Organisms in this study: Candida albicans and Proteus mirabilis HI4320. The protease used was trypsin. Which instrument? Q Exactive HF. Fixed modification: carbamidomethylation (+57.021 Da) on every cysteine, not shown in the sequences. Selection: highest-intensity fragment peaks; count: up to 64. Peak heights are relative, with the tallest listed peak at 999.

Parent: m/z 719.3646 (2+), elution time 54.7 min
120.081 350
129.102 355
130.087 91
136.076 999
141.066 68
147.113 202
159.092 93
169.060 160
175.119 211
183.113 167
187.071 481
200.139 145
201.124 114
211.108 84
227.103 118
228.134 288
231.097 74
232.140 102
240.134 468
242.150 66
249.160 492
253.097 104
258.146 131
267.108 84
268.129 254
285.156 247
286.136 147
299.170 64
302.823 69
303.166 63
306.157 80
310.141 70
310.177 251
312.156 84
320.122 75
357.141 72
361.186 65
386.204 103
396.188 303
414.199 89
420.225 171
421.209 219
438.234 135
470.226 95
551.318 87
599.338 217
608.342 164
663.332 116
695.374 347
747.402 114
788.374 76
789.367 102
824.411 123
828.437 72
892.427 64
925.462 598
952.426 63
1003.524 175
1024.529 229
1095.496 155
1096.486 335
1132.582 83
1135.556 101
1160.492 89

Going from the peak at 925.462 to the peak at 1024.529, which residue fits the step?
Subtraction gives 99.067, which matches the residue mass of valine (V) (99.068).

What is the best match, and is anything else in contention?
- EGVQVTESGLQYK [confident, 99%]

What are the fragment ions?
129.102 y1-18
130.087 y1-17
136.076 immonium Y
147.113 y1
169.060 b2-18
183.113 internal-VT-18
187.071 b2
200.139 internal-VQ-28
201.124 internal-VT
228.134 internal-VQ
231.097 internal-TE
242.150 internal-LQ
258.146 a3
268.129 b3-18
285.156 internal-GVQ
286.136 b3
299.170 internal-GLQ
310.177 y2
386.204 a4
396.188 b4-18
414.199 b4
420.225 y3-18
421.209 y3-17
438.234 y3
551.318 y4
608.342 y5
695.374 y6
824.411 y7
925.462 y8
1024.529 y9
1135.556 y10-17

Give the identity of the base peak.
The ion immonium Y accounts for m/z 136.076: the immonium ion of tyrosine.

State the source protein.
Peptidyl-prolyl cis-trans isomerase (fklB, B4F285, Proteus mirabilis), residues 95 to 107.

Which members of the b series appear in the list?
b2, b3 and b4.

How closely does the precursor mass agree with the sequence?
From the calculated m/z, 719.3646, an error of -0.1 ppm follows.